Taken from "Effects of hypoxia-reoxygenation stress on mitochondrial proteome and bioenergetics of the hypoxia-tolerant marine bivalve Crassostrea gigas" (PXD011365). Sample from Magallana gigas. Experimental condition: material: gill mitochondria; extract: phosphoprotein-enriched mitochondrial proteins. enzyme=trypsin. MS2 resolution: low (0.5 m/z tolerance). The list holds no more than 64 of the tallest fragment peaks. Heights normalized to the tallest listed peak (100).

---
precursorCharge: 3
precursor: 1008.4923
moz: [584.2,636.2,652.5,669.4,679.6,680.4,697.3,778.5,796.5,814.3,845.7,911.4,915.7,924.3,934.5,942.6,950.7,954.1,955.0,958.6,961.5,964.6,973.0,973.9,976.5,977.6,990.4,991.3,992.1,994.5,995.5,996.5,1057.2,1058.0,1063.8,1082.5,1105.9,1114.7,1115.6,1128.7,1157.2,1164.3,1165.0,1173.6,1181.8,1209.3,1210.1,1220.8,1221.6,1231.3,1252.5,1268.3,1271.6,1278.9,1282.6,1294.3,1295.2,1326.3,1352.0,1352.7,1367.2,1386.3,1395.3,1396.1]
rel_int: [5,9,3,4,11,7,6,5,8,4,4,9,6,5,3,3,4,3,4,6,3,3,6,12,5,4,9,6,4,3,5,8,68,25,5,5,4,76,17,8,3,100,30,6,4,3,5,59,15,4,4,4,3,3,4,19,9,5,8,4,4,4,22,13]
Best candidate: YASDFIVDPWGLETASPNDVQLQSN[Deamidated]KK
Reliability: 0.30
Close rivals: YASDFIVDPWGLETASPN[Deamidated]DVQLQSNKK (0.30); YASDFIVDPWGLETASPNDVQLQ[Deamidated]SNKK (0.15); YASDFIVDPWGLETASPNDVQ[Deamidated]LQSNKK (0.05)
Protein match: Transporter (CGI_10011255, K1RLB2)
Precursor neutral mass: 3022.455 Da
Peak assignments (top candidate): 1271.6 is y11; 636.2 is y11++; 915.7 is y17++; 1057.2 is y19++; 1114.7 is y20++; 1164.3 is y21++; 1220.8 is y22++; 1294.3 is y23++; 1352.0 is y24++; 1395.3 is y25++; 584.2 is b5; 697.3 is b6; 796.5 is b7; 911.4 is b8; 1210.1 is b22++; 778.5 is b7-H2O; 990.4 is b9-H2O; 973.9 is b18-H2O++ or b18-NH3++; 991.3 is b9-H2O iso1